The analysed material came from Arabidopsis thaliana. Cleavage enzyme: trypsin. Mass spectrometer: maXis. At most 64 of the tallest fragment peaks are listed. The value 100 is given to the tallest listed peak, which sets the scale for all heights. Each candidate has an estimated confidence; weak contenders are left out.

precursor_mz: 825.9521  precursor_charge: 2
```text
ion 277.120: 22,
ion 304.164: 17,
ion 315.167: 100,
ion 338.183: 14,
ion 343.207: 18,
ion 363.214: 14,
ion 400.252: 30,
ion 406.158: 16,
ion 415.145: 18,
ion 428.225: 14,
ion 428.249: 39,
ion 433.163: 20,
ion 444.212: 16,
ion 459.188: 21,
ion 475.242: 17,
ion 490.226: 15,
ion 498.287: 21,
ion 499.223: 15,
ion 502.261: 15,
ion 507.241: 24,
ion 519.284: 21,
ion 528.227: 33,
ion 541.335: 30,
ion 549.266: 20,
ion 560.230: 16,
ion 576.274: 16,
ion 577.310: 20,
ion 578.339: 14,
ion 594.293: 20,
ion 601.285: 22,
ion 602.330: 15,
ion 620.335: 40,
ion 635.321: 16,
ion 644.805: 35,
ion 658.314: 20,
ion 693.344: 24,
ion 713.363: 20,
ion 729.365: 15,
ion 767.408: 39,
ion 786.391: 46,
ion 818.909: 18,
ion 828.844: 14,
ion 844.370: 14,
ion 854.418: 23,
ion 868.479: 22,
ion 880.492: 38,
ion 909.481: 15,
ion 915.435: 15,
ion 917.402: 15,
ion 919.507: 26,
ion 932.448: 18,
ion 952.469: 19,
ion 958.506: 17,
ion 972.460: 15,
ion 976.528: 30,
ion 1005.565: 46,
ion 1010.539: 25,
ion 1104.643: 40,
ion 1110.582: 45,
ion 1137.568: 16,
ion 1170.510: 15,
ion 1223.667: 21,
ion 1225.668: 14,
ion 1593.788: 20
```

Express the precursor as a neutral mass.
It is 1649.890 Da, since (m/z − 1.00728) × 2 gives that value.

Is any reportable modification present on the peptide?
No, none.

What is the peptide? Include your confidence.
- TVNIITELFTSGSLR | 0.90

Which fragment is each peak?
  519.284 y5
  620.335 y6 +T
  767.408 y7 +F
  880.492 y8 +L
  1110.582 y10 +TE
  1223.667 y11 +I
  315.167 b3 +TVN
  428.249 b4 +I
  541.335 b5 +I
  502.261 y5-NH3
  602.330 y6-H2O

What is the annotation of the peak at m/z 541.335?
m/z 541.335 = b5; the first 5 residues (TVNII), charge 1+.

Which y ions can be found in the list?
y5, y6, y7, y8, y10 and y11.

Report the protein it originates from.
Probable serine/threonine-protein kinase WNK6 (WNK6, Q8S8Y8), residues 103 to 117 (other genes whose proteins hold it: 7).

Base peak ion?
The ion observed at m/z 315.167 is b3. It represents the first 3 residues (TVN), charge 1+.